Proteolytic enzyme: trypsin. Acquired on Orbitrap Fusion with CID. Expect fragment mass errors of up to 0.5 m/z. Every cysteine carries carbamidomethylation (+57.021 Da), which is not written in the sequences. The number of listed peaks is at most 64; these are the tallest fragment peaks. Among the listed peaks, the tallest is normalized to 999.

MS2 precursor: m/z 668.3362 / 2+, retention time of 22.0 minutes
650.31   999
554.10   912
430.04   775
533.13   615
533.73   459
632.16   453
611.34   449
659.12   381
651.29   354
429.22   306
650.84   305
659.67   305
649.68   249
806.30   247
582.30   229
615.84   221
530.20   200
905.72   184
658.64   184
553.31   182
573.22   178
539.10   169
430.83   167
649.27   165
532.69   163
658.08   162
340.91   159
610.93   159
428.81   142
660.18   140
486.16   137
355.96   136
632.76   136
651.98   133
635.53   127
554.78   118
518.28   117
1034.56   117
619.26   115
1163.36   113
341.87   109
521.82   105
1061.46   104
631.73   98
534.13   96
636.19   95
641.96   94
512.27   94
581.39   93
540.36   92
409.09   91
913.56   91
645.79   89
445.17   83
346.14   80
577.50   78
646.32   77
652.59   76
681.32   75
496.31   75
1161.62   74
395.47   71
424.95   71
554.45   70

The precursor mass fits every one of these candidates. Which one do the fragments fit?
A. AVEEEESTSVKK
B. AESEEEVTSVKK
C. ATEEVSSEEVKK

ATEEVSSEEVKK, option C.

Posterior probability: 99%
Fragment assignments: 486.16 y(4)-NH3; 512.27 b(5)-H2O; 530.20 b(5); 582.30 y(10) 2+; 632.16 y(5); 632.76 y(11) 2+; 659.12 precursor-H2O 2+; 806.30 y(7); 1034.56 y(9); 1061.46 b(10); 1161.62 a(11); 1163.36 y(10)